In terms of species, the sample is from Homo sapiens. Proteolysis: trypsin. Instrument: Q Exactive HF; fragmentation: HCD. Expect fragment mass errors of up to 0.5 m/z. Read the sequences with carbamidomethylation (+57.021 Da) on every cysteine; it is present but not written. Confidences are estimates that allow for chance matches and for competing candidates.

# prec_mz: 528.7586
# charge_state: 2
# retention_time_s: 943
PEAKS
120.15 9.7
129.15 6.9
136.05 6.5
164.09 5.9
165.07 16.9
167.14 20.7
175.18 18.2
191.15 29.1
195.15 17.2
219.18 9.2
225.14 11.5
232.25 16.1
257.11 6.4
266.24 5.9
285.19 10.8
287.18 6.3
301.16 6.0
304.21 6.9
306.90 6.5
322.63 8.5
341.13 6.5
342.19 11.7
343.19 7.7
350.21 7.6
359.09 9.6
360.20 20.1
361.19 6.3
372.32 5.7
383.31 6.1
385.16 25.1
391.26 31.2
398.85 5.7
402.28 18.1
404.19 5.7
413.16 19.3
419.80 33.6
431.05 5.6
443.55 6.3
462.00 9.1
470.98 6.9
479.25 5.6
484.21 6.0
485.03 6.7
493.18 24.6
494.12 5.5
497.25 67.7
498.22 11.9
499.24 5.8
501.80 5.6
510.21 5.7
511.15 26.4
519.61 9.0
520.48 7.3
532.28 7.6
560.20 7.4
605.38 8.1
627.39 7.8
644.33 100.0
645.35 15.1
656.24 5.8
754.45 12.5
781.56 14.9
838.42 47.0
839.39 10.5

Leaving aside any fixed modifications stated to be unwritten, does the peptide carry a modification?
No, none.

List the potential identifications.
AFGHFHQGR
Assignment confidence: very high
Alternative assignments: none found

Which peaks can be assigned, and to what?
175.18 y1
232.25 y2
360.20 y3
497.25 y4
644.33 y5
322.63 y5^2
391.26 y6^2
838.42 y7
419.80 y7^2
493.18 y8^2
219.18 b2
413.16 b4
560.20 b5
342.19 y3-H2O
479.25 y4-H2O
627.39 y5-NH3
191.15 a2
385.16 a4
532.28 a5
519.61 precursor-H2O^2
120.15 Imm-F
361.19 y3 M+1
498.22 y4 M+1
645.35 y5 M+1
839.39 y7 M+1

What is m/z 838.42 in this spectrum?
The peak at m/z 838.42 is the ion y7, which here means the last 7 residues (GHFHQGR), charge 1+.

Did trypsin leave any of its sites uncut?
Missed sites: 0.

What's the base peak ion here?
It is y5 at m/z 644.33: the last 5 residues (FHQGR), charge 1+.

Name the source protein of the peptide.
Myotubularin-related protein 11 (MTMR11, A4FU01), residues 247 to 255.